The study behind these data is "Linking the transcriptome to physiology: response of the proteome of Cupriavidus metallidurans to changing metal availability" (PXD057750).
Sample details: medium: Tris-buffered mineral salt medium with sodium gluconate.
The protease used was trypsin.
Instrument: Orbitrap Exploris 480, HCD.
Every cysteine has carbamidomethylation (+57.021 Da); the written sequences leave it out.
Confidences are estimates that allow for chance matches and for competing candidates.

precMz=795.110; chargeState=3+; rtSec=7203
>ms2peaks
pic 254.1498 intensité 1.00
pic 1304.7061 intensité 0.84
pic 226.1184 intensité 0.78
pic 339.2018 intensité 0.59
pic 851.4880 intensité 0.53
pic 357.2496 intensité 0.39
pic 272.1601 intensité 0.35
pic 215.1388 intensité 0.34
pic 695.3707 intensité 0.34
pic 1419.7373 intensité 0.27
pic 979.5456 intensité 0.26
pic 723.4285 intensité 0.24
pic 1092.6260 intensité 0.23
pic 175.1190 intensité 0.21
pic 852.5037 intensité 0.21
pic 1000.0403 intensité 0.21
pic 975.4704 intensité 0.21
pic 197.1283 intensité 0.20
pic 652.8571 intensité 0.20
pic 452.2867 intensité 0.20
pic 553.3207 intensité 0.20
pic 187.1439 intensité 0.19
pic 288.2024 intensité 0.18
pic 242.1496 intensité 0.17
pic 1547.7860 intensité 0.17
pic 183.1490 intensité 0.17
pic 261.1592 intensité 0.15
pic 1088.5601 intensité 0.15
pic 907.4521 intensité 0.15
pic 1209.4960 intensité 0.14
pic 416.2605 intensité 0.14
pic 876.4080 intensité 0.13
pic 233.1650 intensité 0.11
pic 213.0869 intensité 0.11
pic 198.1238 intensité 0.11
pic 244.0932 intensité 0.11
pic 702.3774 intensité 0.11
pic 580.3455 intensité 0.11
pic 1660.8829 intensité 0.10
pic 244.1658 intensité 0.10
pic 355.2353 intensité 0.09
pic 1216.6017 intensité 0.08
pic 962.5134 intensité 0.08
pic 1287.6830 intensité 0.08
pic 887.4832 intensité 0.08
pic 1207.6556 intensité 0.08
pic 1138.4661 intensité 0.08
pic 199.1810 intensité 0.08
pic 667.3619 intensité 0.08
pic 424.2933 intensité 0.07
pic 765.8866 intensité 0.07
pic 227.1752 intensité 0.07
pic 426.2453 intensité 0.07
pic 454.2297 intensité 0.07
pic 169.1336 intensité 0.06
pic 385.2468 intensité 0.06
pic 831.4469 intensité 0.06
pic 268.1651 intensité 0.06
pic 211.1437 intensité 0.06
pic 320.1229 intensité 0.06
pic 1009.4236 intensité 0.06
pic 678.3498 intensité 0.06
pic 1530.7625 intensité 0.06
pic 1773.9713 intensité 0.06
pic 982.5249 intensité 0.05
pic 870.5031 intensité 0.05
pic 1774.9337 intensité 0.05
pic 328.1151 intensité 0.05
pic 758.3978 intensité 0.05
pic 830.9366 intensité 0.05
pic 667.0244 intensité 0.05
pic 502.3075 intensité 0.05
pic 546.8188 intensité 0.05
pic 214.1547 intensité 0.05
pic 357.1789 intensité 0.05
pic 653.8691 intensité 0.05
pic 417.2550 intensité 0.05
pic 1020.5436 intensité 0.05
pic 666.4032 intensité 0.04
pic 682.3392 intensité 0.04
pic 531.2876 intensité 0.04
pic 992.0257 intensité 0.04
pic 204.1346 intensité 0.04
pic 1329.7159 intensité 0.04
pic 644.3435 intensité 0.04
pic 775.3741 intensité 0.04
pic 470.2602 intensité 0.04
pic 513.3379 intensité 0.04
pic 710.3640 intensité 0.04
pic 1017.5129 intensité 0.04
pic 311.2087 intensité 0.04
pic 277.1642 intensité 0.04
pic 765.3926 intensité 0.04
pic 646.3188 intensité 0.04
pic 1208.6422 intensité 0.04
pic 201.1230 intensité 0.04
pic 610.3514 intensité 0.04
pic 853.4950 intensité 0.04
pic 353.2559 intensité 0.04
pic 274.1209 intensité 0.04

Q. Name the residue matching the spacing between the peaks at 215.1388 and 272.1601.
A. The peaks are 57.0213 apart, matching glycine (G) with residue mass 57.0215.

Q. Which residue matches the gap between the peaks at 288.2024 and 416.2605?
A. With a residue mass of 128.0586, glutamine (Q) matches the gap of 128.0581.

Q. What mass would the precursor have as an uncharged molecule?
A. 2382.308 Da, the result of (m/z minus 1.00728) times 3.

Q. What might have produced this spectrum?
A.
1. ITGIPQLLQDPDLQGAGLHQIR (confident, 99%)

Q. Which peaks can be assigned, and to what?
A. 175.1190 [y1] | 288.2024 [y2] | 416.2605 [y3] | 553.3207 [y4] | 277.1642 [y4++] | 666.4032 [y5] | 851.4880 [y8] | 426.2453 [y8++] | 979.5456 [y9] | 1092.6260 [y10] | 546.8188 [y10++] | 1207.6556 [y11] | 1304.7061 [y12] | 652.8571 [y12++] | 1419.7373 [y13] | 710.3640 [y13++] | 1547.7860 [y14] | 830.9366 [y15++] | 1773.9713 [y16] | 887.4832 [y16++] | 1000.0403 [y18++] | 215.1388 [b2] | 272.1601 [b3] | 385.2468 [b4] | 610.3514 [b6] | 1660.8829 [b16] | 962.5134 [y9-NH3] | 1287.6830 [y12-NH3] | 644.3435 [y12-NH3++] | 1530.7625 [y14-NH3] | 765.3926 [y14-H2O++] | 765.8866 [y14-NH3++] | 197.1283 [b2-H2O] | 254.1498 [b3-H2O] | 187.1439 [a2] | 244.1658 [a3] | 357.2496 [a4] | 183.1490 [int(IP-CO)] | 198.1238 [int(PQ-CO)] | 199.1810 [int(LL-CO)] | 211.1437 [int(IP)] | 213.0869 [int(DP)] | 214.1547 [int(QL-CO)] | 226.1184 [int(PQ)] | 227.1752 [int(LL)] | 242.1496 [int(QL)] | 244.0932 [int(QD)] | 268.1651 [int(GIP)] | 328.1151 [int(DPD)] | 339.2018 [int(IPQ)] | 355.2353 [int(QLL)] | 357.1789 [int(LQD)] | 452.2867 [int(IPQL)] | 454.2297 [int(LQDP)] | 470.2602 [int(LLQD)] | 580.3455 [int(PQLLQ)] | 695.3707 [int(PQLLQD)]

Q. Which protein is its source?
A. Prolyl 4-hydroxylase alpha subunit Fe(2+) 2OG dioxygenase domain-containing protein (Rmet_2547, Q1LKA2), residues 112 to 133.

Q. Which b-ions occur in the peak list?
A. b2, b3, b4, b6 and b16.

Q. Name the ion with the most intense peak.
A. That's b3-H2O at m/z 254.1498, in other words the first 3 residues (ITG), charge 1+ after loss of water.